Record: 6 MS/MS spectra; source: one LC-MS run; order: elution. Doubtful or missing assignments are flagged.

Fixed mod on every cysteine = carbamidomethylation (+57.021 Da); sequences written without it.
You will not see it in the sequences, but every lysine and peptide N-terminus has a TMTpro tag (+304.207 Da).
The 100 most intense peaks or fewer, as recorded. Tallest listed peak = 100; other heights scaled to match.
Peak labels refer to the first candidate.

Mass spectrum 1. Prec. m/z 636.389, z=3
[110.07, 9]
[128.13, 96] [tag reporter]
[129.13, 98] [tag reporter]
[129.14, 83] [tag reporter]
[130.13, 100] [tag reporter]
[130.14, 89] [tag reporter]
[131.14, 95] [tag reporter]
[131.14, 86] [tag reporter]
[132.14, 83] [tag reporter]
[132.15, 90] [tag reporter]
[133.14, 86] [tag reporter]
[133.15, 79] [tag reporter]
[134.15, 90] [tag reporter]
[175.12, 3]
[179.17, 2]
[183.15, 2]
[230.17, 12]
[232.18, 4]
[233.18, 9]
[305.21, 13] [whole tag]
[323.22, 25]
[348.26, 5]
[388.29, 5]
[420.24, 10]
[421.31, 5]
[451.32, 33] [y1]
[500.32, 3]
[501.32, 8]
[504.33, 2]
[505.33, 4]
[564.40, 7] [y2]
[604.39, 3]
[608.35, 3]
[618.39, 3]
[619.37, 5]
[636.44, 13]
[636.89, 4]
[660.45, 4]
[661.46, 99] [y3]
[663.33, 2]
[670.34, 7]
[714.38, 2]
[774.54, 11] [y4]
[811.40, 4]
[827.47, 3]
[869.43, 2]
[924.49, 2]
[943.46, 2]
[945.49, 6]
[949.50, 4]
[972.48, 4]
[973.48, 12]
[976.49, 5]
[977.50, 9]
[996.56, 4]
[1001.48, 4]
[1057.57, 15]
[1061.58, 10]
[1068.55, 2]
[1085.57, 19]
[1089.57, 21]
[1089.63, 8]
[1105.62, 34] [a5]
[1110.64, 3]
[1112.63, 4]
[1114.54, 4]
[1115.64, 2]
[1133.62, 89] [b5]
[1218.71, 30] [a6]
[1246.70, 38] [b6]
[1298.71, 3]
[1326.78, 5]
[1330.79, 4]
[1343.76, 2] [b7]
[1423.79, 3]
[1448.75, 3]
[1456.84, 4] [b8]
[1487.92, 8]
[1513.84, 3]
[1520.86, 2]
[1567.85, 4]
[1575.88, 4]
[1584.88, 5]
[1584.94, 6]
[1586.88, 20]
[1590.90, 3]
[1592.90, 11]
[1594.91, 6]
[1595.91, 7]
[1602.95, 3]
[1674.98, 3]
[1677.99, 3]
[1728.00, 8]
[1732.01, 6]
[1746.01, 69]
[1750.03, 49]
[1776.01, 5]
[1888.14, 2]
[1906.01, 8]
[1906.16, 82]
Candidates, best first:
* TGKAS(ph)IPLK (prob. 0.45)
* T(ph)GKASIPLK (prob. 0.35)
* none of these (prob. 0.20)

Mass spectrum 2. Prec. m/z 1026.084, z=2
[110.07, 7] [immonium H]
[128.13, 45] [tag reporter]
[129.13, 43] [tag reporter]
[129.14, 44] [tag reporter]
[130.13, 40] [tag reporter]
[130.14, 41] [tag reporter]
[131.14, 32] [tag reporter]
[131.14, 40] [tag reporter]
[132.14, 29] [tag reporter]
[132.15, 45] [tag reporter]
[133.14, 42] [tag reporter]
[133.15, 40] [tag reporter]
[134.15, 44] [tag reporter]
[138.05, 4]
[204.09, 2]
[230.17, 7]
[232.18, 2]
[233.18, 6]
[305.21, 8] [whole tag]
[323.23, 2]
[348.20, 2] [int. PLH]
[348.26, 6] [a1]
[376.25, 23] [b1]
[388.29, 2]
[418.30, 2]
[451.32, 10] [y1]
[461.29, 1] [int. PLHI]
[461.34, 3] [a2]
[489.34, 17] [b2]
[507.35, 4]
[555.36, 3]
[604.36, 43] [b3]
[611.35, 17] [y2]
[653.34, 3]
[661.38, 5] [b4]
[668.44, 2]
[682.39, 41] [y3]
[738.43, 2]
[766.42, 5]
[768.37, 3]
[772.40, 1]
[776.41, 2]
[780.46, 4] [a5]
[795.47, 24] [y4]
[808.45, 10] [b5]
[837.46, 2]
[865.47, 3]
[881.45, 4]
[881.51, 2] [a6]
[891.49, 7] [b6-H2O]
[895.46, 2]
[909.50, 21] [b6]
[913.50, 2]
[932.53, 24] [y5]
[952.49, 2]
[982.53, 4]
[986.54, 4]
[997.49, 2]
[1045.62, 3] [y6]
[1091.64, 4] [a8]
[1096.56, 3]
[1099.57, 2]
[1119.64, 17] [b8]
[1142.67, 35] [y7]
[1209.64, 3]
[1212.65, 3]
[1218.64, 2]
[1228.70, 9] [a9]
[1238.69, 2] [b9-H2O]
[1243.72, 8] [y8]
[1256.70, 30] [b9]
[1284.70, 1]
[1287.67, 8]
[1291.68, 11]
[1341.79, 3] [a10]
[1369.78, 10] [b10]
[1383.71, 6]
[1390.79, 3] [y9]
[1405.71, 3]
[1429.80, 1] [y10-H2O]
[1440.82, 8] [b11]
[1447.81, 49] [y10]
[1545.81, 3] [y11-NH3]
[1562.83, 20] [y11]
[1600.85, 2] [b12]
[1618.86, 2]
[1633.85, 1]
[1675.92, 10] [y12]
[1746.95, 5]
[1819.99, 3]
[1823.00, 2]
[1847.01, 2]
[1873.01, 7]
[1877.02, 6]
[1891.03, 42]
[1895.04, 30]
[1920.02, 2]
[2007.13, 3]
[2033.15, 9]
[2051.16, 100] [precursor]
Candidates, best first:
* ALN(deam)GFTPLHIACK (prob. 0.99)
Monoisotopic mass: 2050.1531 Da

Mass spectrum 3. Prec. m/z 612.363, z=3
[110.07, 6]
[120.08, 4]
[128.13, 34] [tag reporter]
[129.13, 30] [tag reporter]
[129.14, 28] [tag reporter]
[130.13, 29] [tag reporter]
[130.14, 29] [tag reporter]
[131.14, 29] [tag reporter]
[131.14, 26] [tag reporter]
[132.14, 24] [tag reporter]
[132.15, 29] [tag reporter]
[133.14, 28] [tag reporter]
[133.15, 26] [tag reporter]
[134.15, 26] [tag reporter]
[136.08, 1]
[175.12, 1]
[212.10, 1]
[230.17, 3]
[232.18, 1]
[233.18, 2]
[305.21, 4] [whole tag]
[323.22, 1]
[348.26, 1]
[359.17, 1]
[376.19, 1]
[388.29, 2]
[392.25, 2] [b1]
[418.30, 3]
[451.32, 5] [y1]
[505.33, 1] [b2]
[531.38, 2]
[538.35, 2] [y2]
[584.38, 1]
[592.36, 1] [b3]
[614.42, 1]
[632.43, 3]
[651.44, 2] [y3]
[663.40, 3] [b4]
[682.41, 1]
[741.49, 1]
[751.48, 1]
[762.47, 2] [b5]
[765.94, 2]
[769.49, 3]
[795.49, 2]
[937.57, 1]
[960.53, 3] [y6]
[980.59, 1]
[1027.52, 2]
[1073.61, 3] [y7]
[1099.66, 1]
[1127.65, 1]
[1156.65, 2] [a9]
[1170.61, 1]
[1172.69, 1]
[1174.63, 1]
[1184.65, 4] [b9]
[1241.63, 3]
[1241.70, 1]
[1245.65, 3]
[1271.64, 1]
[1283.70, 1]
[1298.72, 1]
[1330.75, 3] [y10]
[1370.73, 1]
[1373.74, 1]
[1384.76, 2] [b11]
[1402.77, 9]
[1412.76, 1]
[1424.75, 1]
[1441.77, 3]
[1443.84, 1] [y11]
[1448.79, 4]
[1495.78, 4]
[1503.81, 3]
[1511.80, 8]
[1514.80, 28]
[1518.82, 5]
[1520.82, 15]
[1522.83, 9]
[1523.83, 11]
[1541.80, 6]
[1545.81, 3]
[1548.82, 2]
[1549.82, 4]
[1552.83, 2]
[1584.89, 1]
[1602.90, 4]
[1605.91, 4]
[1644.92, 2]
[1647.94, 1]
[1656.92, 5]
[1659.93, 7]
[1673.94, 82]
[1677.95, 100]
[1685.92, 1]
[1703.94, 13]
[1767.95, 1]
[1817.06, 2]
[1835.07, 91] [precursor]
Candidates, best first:
* SLSAVLSAELSK plus a sodium ion in place of a proton (+21.982 Da), site not determined (prob. 0.40)
* none of these (prob. 0.60)

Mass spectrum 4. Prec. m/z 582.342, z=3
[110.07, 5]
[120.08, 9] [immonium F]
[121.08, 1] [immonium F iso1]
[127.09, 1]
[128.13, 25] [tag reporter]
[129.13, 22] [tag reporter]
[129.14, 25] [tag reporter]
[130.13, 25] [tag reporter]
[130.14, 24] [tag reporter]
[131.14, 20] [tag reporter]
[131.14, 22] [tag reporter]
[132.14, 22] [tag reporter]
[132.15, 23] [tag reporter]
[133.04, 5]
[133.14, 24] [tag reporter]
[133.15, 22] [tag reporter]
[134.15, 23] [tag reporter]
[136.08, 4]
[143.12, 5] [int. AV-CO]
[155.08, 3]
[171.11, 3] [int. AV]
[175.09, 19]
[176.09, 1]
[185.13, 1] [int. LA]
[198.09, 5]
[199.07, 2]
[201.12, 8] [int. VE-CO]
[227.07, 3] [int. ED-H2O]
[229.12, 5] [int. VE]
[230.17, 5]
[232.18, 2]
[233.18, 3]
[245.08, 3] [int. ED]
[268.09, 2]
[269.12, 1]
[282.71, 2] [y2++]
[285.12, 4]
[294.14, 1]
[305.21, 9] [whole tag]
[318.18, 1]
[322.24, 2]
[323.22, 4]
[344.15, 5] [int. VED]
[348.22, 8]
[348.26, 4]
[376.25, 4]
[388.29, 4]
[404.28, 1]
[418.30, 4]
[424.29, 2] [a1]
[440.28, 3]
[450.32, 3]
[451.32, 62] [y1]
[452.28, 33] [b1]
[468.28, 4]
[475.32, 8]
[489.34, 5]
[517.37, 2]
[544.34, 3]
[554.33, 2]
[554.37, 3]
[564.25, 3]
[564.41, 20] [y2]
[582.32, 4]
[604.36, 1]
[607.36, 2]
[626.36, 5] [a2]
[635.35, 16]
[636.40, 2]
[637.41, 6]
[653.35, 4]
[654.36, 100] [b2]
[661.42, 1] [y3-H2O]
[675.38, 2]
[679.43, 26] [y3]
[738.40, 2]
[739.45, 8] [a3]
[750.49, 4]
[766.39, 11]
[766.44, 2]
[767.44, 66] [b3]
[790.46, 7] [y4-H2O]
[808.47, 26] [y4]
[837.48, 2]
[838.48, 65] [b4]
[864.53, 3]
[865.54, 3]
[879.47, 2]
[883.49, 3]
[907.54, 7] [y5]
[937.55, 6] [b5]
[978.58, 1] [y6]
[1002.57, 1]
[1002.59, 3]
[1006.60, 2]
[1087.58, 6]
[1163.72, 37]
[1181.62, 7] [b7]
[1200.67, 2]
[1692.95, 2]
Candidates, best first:
* FW(ox)LAVEDLK (prob. 0.75)
* none of these (prob. 0.25)

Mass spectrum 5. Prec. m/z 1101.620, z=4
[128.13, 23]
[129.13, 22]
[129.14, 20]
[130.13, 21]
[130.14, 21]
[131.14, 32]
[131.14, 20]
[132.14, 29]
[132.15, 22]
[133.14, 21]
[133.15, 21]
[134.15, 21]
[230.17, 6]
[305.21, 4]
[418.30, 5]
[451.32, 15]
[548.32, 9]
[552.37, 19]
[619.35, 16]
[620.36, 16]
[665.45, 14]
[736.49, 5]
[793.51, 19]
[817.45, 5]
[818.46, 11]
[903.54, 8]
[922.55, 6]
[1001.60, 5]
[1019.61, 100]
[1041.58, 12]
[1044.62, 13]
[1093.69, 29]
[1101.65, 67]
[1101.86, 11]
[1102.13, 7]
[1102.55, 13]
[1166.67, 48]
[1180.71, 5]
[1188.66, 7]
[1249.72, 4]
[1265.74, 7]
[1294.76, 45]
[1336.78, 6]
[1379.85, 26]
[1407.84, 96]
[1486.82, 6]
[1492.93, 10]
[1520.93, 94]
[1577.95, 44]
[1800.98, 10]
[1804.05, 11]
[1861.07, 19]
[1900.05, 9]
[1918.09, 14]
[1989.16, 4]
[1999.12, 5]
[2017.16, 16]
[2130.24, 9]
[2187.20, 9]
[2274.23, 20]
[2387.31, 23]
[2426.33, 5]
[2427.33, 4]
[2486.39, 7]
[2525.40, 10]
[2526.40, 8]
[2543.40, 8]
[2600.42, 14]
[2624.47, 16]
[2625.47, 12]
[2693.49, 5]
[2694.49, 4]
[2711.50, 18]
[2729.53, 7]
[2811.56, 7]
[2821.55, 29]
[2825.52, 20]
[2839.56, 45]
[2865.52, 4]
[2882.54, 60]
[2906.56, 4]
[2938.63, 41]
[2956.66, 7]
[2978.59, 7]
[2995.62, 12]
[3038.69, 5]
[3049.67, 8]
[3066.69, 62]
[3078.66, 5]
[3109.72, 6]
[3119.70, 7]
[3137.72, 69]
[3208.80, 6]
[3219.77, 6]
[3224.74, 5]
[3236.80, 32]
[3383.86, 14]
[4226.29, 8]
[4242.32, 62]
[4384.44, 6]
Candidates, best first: unknown

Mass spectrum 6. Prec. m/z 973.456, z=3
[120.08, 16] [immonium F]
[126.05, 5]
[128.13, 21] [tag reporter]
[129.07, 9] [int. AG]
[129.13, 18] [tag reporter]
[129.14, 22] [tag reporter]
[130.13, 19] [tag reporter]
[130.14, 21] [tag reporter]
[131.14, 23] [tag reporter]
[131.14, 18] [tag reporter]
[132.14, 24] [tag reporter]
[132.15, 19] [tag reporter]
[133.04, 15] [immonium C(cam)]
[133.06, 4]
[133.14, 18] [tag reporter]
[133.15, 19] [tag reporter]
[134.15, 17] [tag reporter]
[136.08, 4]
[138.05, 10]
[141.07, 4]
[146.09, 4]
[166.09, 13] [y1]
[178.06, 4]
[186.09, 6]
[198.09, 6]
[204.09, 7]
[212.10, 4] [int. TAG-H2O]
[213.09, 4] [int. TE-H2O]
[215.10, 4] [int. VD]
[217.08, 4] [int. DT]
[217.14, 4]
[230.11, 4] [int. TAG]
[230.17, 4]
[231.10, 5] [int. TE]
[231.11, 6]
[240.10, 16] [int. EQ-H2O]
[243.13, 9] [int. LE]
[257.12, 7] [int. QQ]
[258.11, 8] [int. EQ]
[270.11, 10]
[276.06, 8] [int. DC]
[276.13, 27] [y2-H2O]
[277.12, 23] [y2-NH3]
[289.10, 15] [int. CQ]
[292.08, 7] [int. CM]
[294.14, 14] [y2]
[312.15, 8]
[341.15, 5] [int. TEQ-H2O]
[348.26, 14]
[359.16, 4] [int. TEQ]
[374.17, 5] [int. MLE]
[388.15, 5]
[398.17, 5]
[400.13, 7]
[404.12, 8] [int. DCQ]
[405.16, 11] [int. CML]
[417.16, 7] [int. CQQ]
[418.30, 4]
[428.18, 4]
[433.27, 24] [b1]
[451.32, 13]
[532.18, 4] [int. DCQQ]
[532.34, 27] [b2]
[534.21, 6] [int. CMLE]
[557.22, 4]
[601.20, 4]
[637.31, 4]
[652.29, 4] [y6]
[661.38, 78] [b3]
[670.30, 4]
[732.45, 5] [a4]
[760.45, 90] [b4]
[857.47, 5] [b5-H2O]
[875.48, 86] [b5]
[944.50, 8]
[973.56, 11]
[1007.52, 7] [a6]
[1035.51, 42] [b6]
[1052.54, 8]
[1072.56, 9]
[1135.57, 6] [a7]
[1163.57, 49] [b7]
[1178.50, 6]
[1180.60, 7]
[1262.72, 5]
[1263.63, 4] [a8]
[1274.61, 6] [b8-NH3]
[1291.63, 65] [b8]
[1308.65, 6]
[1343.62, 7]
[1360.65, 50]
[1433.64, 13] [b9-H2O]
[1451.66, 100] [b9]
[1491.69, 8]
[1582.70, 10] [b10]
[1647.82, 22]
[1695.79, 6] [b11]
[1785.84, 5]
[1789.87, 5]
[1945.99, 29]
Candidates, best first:
* QVEVDCQQCMLEILDTAGTEQF (prob. 0.99)
Monoisotopic mass: 2917.3468 Da | Specificity: one end was not made by the enzyme

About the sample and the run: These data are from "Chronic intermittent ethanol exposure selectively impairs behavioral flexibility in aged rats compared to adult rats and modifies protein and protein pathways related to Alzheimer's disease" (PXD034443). The sample was obtained from Rattus norvegicus. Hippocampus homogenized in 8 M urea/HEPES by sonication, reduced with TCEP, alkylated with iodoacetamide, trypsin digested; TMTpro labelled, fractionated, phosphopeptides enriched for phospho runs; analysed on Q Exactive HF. Conditions of this sample: material: hippocampus; time: aged (70 weeks old at start); tmt mix: ethanol gavage and water gavage rats; fraction: 13. Enzymatic digestion was performed using trypsin. MS/MS acquired on Q Exactive HF.